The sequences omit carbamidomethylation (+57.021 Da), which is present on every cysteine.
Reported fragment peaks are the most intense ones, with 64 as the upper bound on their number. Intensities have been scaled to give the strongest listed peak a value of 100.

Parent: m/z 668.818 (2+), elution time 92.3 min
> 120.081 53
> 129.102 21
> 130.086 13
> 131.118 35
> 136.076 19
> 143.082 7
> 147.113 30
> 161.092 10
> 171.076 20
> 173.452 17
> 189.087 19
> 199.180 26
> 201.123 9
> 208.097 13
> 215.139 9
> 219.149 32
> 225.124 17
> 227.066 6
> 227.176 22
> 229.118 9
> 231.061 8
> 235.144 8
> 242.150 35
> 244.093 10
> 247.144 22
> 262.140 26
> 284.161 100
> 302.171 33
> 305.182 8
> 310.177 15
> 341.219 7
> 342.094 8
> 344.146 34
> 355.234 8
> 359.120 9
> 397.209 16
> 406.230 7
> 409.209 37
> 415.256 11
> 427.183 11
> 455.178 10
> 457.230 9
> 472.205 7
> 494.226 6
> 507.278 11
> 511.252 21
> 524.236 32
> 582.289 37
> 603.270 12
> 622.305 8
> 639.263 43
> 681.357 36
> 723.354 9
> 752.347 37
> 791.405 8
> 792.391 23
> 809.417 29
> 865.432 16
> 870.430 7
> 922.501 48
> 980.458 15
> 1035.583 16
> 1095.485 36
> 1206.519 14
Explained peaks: y1 +K (147.113); y2 +D (262.140); y3 +F (409.209); y4 +D (524.236); y5 +D (639.263); y6 +L (752.347); y7 +L (865.432); y8 +D (980.458); y9 +D (1095.485); b2 +IQ (242.150); b4 +DD (472.205); y1-H2O (129.102); y1-NH3 (130.086); y10-NH3 (1206.519); y10-H2O++ (603.270); b2-NH3 (225.124); b4-NH3 (455.178); DDL internal (344.146); QDD internal (359.120); DDLL internal (457.230); Imm-F (120.081)
Best candidate: IQDDLLDDFDK (99%)
Matched intensity: 39%
Cleavages seen: 9 of 10
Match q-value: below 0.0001
Organism: Fusobacterium nucleatum
Observed mass: 1335.621 Da
Residues whose order the peaks leave open: I1-Q2
Apparently also in the isolation window: STLLLQVANSYK (2+, m/z 668.88): b2 (189.087); b3 (302.171); y2 (310.177); y3 (397.209); b4 (415.256); y4 (511.252); y5 (582.289); y6 (681.357); y7 (809.417); y8 (922.501); y9 (1035.583)

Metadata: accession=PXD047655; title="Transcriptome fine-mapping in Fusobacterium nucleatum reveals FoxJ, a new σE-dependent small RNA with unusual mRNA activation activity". The biological material was derived from Fusobacterium nucleatum subsp. nucleatum ATCC 23726. The sample: strain: ATCC 23726; material: cells; genome: NZ_CP028109.1. The protease here was trypsin. Which instrument and fragmentation? Orbitrap Fusion and HCD.